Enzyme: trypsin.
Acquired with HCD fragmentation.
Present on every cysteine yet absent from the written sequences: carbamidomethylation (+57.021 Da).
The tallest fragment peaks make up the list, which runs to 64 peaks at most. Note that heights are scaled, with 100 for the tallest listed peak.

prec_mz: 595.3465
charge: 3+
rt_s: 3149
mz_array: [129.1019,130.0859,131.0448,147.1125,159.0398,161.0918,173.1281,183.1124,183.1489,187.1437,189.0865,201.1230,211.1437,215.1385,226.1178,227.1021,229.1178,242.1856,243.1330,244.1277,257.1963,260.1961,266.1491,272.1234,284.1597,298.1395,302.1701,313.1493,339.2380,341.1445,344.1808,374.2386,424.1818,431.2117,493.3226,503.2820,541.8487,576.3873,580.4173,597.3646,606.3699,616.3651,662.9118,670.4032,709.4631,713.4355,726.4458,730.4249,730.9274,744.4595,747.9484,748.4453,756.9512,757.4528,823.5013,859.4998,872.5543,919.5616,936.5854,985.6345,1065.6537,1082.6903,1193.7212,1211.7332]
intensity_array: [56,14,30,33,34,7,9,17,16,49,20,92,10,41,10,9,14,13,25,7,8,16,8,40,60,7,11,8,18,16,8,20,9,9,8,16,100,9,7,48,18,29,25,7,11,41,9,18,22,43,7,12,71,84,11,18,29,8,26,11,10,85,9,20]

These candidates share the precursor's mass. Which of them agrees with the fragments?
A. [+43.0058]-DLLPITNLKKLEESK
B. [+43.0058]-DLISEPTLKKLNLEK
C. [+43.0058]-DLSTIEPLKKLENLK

[+43.0058]-DLSTIEPLKKLENLK, choice C.

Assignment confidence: very strong
Annotated peaks: 129.10 = y1-H2O, 130.09 = y1-NH3, 131.04 = a1, 147.11 = y1, 159.04 = b1, 161.09 = int ST-CO, 173.13 = int LS-CO, 183.11 = int LS-H2O, 183.15 = int PL-CO, 187.14 = int TI-CO, 189.09 = int ST, 201.12 = int LS, 211.14 = int PL, 215.14 = int TI, 227.10 = int EP, 242.19 = y2-H2O, 243.13 = int IE, 244.13 = a2, 257.20 = int KK, 260.20 = y2, 272.12 = b2, 284.16 = int LST-H2O, 302.17 = int LST, 339.24 = int PLK, 341.14 = b3-H2O, 344.18 = int TIE, 374.24 = y3, 431.21 = int STIE, 493.32 = y8++, 503.28 = y4, 541.85 = y9++, 580.42 = int PLKKL, 597.36 = y10-H2O++, 606.37 = y10++, 616.37 = y5, 662.91 = y11++, 709.46 = int PLKKLE, 713.44 = y12++, 726.45 = y6-H2O, 744.46 = y6, 747.95 = y13-H2O++, 748.45 = y13-NH3++, 756.95 = y13++, 757.45 = y13++ 13C, 872.55 = y7, 985.63 = y8, 1082.69 = y9, 1193.72 = y10-H2O, 1211.73 = y10